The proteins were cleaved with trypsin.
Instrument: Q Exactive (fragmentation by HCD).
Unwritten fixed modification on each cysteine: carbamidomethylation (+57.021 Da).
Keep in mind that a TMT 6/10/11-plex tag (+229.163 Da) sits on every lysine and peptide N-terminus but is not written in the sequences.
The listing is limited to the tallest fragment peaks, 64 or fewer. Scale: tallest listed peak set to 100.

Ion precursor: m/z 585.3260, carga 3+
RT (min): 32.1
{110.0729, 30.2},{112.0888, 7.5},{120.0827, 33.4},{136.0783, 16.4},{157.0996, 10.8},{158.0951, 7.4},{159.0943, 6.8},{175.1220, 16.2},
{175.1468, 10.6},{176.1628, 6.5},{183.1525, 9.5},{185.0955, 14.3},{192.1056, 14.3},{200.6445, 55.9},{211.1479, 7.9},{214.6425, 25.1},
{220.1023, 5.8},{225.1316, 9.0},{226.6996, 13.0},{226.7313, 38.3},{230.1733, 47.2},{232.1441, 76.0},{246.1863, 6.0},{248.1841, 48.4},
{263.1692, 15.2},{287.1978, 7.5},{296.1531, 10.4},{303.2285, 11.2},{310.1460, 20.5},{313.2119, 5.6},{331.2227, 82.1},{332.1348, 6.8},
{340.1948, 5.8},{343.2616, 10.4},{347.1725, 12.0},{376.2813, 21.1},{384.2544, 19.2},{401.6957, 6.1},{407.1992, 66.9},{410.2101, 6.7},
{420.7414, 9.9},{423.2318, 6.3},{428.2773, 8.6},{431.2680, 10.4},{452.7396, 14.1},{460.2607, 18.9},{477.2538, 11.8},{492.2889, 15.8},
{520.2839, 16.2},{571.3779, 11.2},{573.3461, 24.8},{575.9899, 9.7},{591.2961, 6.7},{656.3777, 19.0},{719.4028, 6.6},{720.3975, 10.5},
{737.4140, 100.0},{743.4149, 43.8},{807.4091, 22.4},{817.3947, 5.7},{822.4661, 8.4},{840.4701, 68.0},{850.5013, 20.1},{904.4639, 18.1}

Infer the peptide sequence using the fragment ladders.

The precursor appears at m/z 585.3260 with charge 3+; its neutral mass is 1752.956 Da.

Start at 19.018 (water plus a proton) and follow the y series from the C-terminus:
y1 175.1220: +156.1042 = R
y2 232.1441: +57.0221 = G
y3 347.1725: +115.0284 = D
y4 460.2607: +113.0882 = L/I
y5 573.3461: +113.0854 = L/I
y7 807.4091: +234.0630 = maybe M(+15.99) + S; order not shown
y8 904.4639: +97.0548 = P
The last y ion falls 849.50 short of MH+, which corresponds to an unread stretch

In the b series, reading runs from the N-terminus and begins at a proton (1.007):
b1 331.2227: +330.2154 = T with the terminal +229.16
b2 428.2773: +97.0546 = P
b ion 737.4140: +309.1367 = an unread stretch
b ion 850.5013: +113.0873 = L/I

These singly charged ions give only part of the sequence: TP<309.1367>LP<234.0630>LLDGR. Each L may be isoleucine.

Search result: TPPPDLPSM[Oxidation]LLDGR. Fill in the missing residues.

309.1367: PPD, 309.132 by calculation
234.0630: SM[Oxidation], 234.067 by calculation
Whole peptide: calculated 1752.928 Da, measured 1752.956.

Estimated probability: 99%
Marked peaks: 737.4140 (b5), 331.2227 (b1), 232.1441 (y2), 840.4701 (y8-CH4SO), 407.1992 (PPPD internal), 230.1733 (tag ion), 743.4149 (y7-CH4SO), 573.3461 (y5), 807.4091 (y7), 310.1460 (PPD internal), 850.5013 (b6), 656.3777 (y6-CH4SO), 460.2607 (y4), 904.4639 (y8), 175.1220 (y1), 520.2839 (PPPDL internal), 452.7396 (y8++), 347.1725 (y3), 303.2285 (a1), 420.7414 (y8-CH4SO++), 428.2773 (b2), 112.0888 (Imm-R-NH3), 158.0951 (y1-NH3), 332.1348 (PSM[Oxidation] internal), 719.4028 (b5-H2O), 423.2318 (PPDL internal)